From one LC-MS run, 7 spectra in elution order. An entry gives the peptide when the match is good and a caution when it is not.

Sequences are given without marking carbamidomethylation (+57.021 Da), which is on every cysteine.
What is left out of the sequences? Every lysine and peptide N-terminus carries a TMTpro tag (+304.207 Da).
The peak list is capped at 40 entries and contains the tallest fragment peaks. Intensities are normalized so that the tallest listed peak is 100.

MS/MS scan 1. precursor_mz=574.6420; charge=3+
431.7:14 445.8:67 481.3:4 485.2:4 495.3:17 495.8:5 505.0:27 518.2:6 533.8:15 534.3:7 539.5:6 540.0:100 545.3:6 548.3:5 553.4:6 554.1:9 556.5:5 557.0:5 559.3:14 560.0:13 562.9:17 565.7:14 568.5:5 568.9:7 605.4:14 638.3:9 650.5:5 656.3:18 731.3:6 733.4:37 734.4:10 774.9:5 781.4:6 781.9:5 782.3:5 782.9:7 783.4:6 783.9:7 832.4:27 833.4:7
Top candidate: YTSPHVQSITER
Chance of being right: 0.99
Ions assigned: 518.2 [y4] | 605.4 [y5 +S] | 733.4 [y6 +Q] | 832.4 [y7 +V] | 485.2 [y8(2+) +H] | 533.8 [y9(2+) +P] | 656.3 [b3 +YTS] | 445.8 [b5(2+) +PH] | 495.3 [b6(2+) +V] | 559.3 [b7(2+) +Q] | 638.3 [b3-H2O] | 734.4 [y6 isotope] | 833.4 [y7 isotope]

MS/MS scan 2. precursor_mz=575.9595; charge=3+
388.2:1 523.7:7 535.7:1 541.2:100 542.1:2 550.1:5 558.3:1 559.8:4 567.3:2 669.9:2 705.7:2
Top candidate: SCGTGACAVAVAAAR
Chance of being right: 0.60
Ions assigned: 541.2 [y6-NH3] | 542.1 [y6-NH3 isotope]

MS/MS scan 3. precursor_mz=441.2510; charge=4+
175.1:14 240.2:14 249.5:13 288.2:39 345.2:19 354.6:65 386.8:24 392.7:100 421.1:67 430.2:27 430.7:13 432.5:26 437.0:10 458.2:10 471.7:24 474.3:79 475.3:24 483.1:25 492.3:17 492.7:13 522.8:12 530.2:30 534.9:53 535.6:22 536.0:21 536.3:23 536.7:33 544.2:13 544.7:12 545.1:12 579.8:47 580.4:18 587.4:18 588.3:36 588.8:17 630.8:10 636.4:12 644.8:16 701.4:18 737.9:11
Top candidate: RREWENIWLR
Chance of being right: 0.99
Ions assigned: 175.1 [y1 +R] | 288.2 [y2 +L] | 474.3 [y3 +W] | 587.4 [y4 +I] | 701.4 [y5 +N] | 354.6 [b5(3+)] | 588.3 [b6(2+) +N] | 392.7 [b6(3+)] | 644.8 [b7(2+) +I] | 737.9 [b8(2+) +W] | 530.2 [b9(3+) +L] | 437.0 [precursor-H2O(4+)] | 475.3 [y3 isotope]

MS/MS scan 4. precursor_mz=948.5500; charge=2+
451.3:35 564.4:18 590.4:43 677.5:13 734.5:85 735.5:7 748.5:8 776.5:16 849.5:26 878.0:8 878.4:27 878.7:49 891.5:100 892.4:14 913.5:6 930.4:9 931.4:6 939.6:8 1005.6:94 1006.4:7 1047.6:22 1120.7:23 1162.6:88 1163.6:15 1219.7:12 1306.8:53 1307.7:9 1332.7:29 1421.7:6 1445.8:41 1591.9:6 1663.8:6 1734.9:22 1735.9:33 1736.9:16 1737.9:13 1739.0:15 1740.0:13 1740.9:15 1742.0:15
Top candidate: GLDSVDGVDGLLK
Chance of being right: 0.99
Ions assigned: 451.3 [y1 +K] | 564.4 [y2 +L] | 734.5 [y4 +GL] | 849.5 [y5 +D] | 1005.6 [y7 +GV] | 1120.7 [y8 +D] | 1306.8 [y10 +SV] | 1421.7 [y11 +D] | 590.4 [b3 +GLD] | 776.5 [b5 +SV] | 891.5 [b6 +D] | 1047.6 [b8 +GV] | 1162.6 [b9 +D] | 1332.7 [b11 +GL] | 1445.8 [b12 +L] | 930.4 [b7-H2O] | 748.5 [a5] | 677.5 [y3 or b4] | 1219.7 [b10 or y9] | 939.6 [precursor-H2O(2+)] | 735.5 [y4 isotope] | 892.4 [b6 isotope] | 931.4 [b7-H2O isotope] | 1163.6 [b9 isotope] | 1307.7 [y10 isotope]

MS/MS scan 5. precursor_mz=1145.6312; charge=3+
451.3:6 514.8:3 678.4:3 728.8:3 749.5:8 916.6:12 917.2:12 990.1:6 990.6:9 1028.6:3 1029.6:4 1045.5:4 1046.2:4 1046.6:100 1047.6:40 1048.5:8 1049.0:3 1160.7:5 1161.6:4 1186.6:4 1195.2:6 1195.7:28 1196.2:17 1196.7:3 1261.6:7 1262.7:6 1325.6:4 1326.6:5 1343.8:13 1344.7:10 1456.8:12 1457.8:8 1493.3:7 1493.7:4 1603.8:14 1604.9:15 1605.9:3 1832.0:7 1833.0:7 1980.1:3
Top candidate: ANGGNQTVPTVLFPDGSTLTNPSLAQVK
Chance of being right: 0.90
Ions assigned: 451.3 [y1 +K] | 678.4 [y3 +QV] | 749.5 [y4 +A] | 1160.7 [y8] | 1261.6 [y9 +T] | 1832.0 [y15] | 916.6 [y15(2+)] | 990.1 [y16(2+) +F] | 1343.8 [b11] | 1456.8 [b12 +L] | 1603.8 [b13 +F] | 1493.3 [b27(2+)] | 1161.6 [y8 isotope] | 1262.7 [y9 isotope] | 1344.7 [b11 isotope] | 1604.9 [b13 isotope] | 1833.0 [y15 isotope]

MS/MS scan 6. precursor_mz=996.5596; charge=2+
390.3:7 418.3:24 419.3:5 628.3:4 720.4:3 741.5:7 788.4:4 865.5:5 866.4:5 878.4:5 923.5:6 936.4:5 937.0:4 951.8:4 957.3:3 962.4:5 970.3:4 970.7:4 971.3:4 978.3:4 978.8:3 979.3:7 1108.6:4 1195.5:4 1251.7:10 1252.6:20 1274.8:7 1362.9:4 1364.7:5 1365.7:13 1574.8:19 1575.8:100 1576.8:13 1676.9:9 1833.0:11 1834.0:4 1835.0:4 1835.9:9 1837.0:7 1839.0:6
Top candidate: LPLLGSIEYAAGADAAR
Chance of being right: 0.90
Ions assigned: 865.5 [y9] | 1251.7 [y13] | 1364.7 [y14 +L] | 1574.8 [y16 +PL] | 788.4 [y16(2+)] | 418.3 [b1 +L] | 628.3 [b3 +PL] | 741.5 [b4 +L] | 390.3 [a1] | 970.7 [a7] | 419.3 [b1 isotope]

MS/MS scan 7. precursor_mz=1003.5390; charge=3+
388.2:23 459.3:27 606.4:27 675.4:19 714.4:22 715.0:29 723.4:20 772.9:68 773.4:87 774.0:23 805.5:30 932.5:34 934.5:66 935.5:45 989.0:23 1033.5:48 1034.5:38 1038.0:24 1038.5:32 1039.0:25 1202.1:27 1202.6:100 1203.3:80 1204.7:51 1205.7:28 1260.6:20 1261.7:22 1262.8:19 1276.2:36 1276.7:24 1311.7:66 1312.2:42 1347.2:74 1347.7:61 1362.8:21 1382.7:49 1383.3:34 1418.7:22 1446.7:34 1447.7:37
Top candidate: TGLVVLDMAGTTVADGGLVEQAFAAAAR
Chance of being right: 0.99
Ions assigned: 388.2 [y4] | 459.3 [y5 +A] | 606.4 [y6 +F] | 805.5 [y8 +QA] | 934.5 [y9 +E] | 1033.5 [y10 +V] | 1260.6 [y13 +GGL] | 1446.7 [y15 +AD] | 773.4 [y16(2+) +V] | 675.4 [b4] | 1204.7 [b9] | 1261.7 [b10 +G] | 1362.8 [b11 +T] | 932.5 [b17(2+)] | 989.0 [b18(2+) +L] | 1038.5 [b19(2+) +V] | 1202.6 [b22(2+) +EQA] | 1276.2 [b23(2+) +F] | 1311.7 [b24(2+) +A] | 1347.2 [b25(2+) +A] | 715.0 [y15-H2O(2+)] | 935.5 [y9 isotope] | 1034.5 [y10 isotope] | 1205.7 [b9 isotope] | 1262.8 [b10 isotope] | 1447.7 [y15 isotope]

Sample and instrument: Sampled organism(s): Streptomyces formicae. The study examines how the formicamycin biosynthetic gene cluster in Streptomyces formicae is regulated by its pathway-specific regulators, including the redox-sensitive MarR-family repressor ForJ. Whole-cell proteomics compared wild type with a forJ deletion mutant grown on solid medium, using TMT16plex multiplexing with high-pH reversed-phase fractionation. The sample: material: whole-cell biomass; medium: SFM agar; time: 5 days growth. Cleaved with trypsin. Spectra from Orbitrap Eclipse, fragmentation method CID. Expect fragment mass errors of up to 0.5 m/z.